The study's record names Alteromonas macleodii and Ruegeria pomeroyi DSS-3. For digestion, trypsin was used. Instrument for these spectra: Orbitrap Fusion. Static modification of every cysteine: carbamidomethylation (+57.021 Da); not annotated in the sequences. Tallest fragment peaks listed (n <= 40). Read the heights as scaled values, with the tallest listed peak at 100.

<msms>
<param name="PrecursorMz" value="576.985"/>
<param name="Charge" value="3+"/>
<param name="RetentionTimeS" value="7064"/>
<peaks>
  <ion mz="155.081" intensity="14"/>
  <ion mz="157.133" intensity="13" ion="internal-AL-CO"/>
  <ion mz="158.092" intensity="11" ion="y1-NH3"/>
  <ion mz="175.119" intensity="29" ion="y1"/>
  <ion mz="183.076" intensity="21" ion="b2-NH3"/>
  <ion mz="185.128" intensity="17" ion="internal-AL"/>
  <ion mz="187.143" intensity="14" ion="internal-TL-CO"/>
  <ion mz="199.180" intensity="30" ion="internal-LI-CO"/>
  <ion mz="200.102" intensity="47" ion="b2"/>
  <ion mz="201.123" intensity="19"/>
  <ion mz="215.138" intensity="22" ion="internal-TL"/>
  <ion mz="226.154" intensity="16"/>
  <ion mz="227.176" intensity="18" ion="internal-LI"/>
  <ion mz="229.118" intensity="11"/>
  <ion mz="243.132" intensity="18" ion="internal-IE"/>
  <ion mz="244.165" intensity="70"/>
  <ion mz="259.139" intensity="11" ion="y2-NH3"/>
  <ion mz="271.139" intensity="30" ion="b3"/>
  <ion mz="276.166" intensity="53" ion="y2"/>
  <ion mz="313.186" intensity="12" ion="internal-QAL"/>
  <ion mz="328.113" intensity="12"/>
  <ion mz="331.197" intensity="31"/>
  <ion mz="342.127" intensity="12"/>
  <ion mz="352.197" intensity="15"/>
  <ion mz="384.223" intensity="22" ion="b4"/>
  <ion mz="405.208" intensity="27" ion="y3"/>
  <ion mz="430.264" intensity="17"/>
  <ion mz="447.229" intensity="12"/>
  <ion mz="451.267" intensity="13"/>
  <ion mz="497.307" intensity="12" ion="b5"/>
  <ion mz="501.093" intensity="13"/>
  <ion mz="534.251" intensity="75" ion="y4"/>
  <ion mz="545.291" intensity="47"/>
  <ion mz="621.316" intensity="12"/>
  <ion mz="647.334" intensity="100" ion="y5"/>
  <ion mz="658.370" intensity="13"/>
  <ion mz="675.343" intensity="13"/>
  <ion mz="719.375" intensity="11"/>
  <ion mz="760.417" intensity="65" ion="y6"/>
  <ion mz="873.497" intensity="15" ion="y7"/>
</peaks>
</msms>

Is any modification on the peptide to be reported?
No, none to report.

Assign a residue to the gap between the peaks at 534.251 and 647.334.
The separation is 113.083, consistent with leucine or isoleucine (L/I) at residue mass 113.084.

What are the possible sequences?
AQALIEETLLLEETR
Match confidence: very strong